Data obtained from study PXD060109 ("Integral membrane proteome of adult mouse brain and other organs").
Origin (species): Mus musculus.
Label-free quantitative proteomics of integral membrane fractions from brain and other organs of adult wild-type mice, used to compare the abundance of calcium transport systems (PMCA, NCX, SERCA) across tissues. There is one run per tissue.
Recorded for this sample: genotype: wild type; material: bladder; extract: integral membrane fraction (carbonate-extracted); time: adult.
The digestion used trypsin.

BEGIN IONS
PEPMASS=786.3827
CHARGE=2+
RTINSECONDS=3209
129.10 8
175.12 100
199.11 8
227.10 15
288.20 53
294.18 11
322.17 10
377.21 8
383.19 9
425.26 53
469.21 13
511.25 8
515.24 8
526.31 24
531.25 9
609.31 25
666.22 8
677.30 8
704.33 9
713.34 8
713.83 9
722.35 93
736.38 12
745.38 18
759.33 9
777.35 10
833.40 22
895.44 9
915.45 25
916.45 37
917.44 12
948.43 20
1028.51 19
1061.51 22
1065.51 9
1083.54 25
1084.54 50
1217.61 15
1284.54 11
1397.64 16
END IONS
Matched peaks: 175.12: y1, 722.35: y12++, 288.20: y2, 425.26: y3, 609.31: y10++, 526.31: y4, 833.40: y6, 1061.51: y8, 948.43: y7, 1397.64: b13, 227.10: int. PE, 1217.61: y10, 713.83: y12-NH3++, 383.19: int. PEGV, 199.11: int. PE-CO, 511.25: b6, 713.34: y12-H2O++, 677.30: y5
Candidate peptides:
1) GAPEGVIDRC[Trioxidation]THIR | 0.90
PTMs: trioxidation on C10
Molecular formula: C63H106N22O23S
Monoisotopic mass: 1570.7522 Da
Share of listed intensity explained: 60%
Bonds covered: 10 of 13
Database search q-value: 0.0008
Protein: Sarcoplasmic/endoplasmic reticulum calcium ATPase 2 (Atp2a2, O55143)
Location: 515-528
Taxon: Mus musculus
Precursor neutral mass: 1570.751 Da